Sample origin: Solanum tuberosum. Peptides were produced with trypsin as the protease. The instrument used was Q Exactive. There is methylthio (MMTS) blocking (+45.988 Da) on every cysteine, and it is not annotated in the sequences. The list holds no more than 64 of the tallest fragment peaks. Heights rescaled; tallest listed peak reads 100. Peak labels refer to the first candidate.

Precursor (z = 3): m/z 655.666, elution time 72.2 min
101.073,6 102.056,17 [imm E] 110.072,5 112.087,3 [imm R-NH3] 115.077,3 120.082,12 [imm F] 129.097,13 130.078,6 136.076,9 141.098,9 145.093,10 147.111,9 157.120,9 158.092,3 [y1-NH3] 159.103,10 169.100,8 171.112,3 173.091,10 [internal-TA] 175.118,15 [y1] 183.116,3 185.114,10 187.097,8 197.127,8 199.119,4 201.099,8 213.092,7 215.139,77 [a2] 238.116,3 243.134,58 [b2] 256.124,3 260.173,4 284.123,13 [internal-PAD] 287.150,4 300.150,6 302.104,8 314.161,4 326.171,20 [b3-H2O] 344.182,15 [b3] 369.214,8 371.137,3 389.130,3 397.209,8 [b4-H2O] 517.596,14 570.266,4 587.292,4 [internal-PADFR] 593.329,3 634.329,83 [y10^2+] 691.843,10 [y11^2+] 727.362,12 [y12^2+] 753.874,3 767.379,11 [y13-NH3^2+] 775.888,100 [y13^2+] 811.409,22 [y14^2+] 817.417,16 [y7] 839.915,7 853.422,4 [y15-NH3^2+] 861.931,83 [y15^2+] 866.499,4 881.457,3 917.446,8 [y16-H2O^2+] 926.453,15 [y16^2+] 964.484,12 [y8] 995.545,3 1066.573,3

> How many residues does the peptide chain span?
17 residues in total.

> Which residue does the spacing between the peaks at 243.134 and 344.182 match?
A residue mass of 101.048, that of threonine (T), matches the observed gap of 101.048.

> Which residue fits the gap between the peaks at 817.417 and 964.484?
Gap: 147.067 | Match: phenylalanine (F) | Residue mass: 147.068

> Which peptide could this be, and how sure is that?
  LETAPADFRFPTTNQTR | 0.99

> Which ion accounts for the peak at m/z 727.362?
Peak at m/z 727.362, assigned y12^2+: the last 12 residues (ADFRFPTTNQTR), charge 2+.

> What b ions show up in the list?
b2 and b3.

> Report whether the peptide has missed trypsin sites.
Count: 1. Location: after R9.